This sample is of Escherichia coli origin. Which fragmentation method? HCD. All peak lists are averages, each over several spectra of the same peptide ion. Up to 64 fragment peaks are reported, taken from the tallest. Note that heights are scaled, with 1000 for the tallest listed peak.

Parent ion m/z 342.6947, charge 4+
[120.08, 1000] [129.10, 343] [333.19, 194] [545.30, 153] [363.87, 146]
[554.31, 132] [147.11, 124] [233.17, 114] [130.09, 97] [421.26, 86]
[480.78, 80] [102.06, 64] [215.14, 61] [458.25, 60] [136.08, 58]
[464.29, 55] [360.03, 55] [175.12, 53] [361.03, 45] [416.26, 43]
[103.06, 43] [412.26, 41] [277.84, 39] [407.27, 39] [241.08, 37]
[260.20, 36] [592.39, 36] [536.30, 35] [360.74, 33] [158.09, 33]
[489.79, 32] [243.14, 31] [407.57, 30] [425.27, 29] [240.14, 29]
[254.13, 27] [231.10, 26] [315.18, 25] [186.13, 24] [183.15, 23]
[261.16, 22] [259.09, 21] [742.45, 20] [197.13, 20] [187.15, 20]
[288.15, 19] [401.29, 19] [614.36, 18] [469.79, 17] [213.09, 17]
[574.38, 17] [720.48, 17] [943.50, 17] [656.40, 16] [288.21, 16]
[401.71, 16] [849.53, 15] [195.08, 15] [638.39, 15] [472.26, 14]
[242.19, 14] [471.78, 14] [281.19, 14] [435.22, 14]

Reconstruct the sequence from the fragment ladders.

The precursor appears at m/z 342.6947 with charge 4+; its neutral mass is 1366.750 Da.

The y ladder begins at 19.018 (water plus a proton) and is read from the C-terminus:
y1 147.11: +128.09 = K
y2 260.20: +113.09 = L/I
y3 407.27: +147.07 = F
y4 464.29: +57.02 = G
y5 592.39: +128.10 = K
y6 720.48: +128.09 = K
y7 849.53: +129.05 = E
From the end of the y ladder to the whole peptide (MH+): 518.23 = an unresolved gap

These singly charged ions give only part of the sequence: [gap 518.23]EKKGFLK. L is written for L/I.

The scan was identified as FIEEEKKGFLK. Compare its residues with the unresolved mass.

FIEE weighs 518.238, for the gap of 518.23.
Its calculated mass is 1366.750 Da, and the precursor gives 1366.750.

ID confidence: high, 99%
Annotation: imm(F) (120.08) | y1-H2O (129.10) | int. KGF (333.19) | y9-H2O++ (545.30) | y9++ (554.31) | y1 (147.11) | a2 (233.17) | y1-NH3 (130.09) | y8-H2O++ (480.78) | imm(E) (102.06) | int. IE-CO (215.14) | y4 (464.29) | y7-H2O++ (416.26) | y3 (407.27) | int. EE-H2O (241.08) | y2 (260.20) | y5 (592.39) | y6++ (360.74) | y8++ (489.79) | int. IE (243.14) | y10+++ (407.57) | y7++ (425.27) | int. EE-CO (231.10) | int. KG (186.13) | b2 (261.16) | int. EE (259.09) | y6 (720.48) | b8-H2O (943.50) | y7 (849.53) | y2-H2O (242.19)